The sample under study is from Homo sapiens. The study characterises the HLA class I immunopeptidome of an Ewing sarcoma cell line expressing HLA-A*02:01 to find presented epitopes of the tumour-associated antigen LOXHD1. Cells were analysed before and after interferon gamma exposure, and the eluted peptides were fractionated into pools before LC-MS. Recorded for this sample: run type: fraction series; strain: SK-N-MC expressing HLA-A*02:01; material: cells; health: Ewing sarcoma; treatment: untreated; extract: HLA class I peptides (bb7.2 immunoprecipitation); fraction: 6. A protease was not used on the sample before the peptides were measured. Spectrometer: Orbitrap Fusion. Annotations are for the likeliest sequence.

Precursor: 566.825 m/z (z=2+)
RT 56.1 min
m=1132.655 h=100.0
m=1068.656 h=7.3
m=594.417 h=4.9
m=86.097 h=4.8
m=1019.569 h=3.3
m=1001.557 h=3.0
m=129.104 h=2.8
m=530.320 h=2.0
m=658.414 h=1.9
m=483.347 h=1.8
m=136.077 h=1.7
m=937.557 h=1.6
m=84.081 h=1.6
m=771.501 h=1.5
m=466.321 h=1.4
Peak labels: 530.320 b4; 658.414 b5 +K; 771.501 b6 +I; 1001.557 b8 +DD; 84.081 imm. K-NH3; 86.097 imm. L/I
Sequences that fit:
#1 RM[Oxidation]ILKIDDI | high, 90%
PTMs: oxidation on M2
Elemental formula: C49H89N13O15S
Monoisotopic mass: 1131.6322 Da
Intensity explained: 11%
Bond coverage: 4 of 8
Order not fixed by the main ion series: R1-L4